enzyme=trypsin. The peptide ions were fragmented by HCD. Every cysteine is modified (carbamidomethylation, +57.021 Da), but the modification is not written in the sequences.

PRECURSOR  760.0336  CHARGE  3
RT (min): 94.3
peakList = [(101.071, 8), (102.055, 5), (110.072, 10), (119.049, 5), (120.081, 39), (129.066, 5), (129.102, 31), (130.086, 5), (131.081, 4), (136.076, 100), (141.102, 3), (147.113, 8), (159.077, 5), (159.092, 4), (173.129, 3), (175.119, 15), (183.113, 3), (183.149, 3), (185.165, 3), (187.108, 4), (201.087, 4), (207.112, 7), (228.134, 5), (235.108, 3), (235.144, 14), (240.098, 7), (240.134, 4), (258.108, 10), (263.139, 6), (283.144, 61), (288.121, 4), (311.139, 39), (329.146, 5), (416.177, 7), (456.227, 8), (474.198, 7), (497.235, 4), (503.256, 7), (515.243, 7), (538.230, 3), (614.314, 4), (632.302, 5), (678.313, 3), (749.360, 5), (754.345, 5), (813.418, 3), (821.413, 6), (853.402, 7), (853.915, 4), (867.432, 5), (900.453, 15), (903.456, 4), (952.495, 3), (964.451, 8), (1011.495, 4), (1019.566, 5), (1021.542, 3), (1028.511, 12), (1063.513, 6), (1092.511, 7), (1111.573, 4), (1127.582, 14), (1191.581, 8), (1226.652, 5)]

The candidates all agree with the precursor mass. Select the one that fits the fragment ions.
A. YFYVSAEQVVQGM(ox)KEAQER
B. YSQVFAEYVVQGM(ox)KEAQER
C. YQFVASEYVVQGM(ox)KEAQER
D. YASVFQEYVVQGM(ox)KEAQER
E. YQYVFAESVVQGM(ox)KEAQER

The peptide is YFYVSAEQVVQGM(ox)KEAQER (A).

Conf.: 99%
Fragment matches: 136.076 immonium Y | 283.144 a2 | 311.139 b2 | 120.081 immonium F | 900.453 y8-CH4SO | 175.119 y1 | 235.144 internal YV-CO | 1127.582 y10-CH4SO | 1028.511 y9-CH4SO | 258.108 internal EQ | 101.071 immonium Q | 964.451 y8 | 1191.581 y10 | 503.256 y4 | 240.098 internal EQ-H2O | 416.177 internal SAEQ | 1092.511 y9 | 853.402 y15²⁺ | 474.198 b3 | 821.413 y15-CH4SO²⁺ | 263.139 internal YV | 228.134 internal QV | 159.077 internal SA | 632.302 y5 | 102.055 immonium E | 1226.652 y11-CH4SO | 329.146 internal AEQ | 187.108 internal VS | 201.087 internal AE | 131.081 internal SA-CO | 288.121 internal SAE